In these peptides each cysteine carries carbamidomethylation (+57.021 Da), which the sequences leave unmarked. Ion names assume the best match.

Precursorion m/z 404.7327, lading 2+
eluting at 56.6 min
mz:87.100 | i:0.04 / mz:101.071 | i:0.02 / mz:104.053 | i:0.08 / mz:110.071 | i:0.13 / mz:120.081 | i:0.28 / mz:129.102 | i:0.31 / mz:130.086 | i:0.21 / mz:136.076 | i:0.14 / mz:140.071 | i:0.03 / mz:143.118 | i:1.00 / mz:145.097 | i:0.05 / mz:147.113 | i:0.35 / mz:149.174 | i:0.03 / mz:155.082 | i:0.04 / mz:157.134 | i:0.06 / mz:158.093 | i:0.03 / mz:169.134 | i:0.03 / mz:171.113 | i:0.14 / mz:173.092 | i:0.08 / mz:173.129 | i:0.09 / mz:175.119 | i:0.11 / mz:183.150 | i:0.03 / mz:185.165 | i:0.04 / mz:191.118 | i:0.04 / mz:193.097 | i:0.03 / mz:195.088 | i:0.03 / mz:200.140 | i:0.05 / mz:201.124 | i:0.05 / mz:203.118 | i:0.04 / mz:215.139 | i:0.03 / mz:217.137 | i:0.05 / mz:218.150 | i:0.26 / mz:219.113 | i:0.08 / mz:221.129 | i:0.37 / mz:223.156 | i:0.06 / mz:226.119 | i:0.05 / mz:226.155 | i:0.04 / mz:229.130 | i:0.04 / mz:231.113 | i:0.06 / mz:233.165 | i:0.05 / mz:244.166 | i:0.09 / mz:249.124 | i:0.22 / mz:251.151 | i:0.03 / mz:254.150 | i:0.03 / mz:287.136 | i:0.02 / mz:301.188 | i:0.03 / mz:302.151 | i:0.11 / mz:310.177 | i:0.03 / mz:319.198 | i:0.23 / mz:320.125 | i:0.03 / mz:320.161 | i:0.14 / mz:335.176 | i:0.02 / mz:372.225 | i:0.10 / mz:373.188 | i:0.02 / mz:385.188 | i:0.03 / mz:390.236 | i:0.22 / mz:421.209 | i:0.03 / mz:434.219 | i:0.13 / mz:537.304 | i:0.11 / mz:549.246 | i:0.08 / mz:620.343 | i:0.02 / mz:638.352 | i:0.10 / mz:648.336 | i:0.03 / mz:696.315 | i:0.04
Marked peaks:
120.081 → immonium F
129.102 → y1-H2O
130.086 → y1-NH3
143.118 → a2
145.097 → int. AT-CO
147.113 → y1
155.082 → int. AT-H2O
171.113 → b2
173.092 → int. AT
191.118 → int. FA-CO
200.140 → y2-H2O
201.124 → y2-NH3
215.139 → int. LT
218.150 → y2
219.113 → int. FA
221.129 → int. TF-CO
231.113 → int. TF-H2O
244.166 → a3
249.124 → int. TF
254.150 → b3-H2O
301.188 → y3-H2O
302.151 → int. TFA-H2O
319.198 → y3
320.161 → int. TFA
372.225 → y4-H2O
390.236 → y4
421.209 → int. TFAT
537.304 → y5
620.343 → y6-H2O
638.352 → y6
Peptide candidates: {"GLTFATAK": "99%"}
Modifications: none
Chemical formula: C37H61N9O11
Calculated monoisotopic mass: 807.4491 Da
Precursor error: +2.2 ppm
Intensity explained: 74%
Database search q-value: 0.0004
From protein: Transcriptional repressor NrdR (nrdR, Q8R605)
Protein positions: 68-75
Species: Fusobacterium nucleatum

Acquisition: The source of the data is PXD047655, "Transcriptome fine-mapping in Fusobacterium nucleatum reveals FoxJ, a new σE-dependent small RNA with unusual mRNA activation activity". The sample analysed here came from Fusobacterium nucleatum subsp. nucleatum ATCC 23726. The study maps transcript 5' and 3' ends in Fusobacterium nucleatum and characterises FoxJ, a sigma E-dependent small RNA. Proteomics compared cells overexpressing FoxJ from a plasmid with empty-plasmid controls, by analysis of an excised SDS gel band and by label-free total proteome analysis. The sample: strain: ATCC 23726; material: cells; genome: NZ_CP028109.1. Digested with trypsin. Mass spectrometer: Orbitrap Fusion. Fragmentation method: HCD.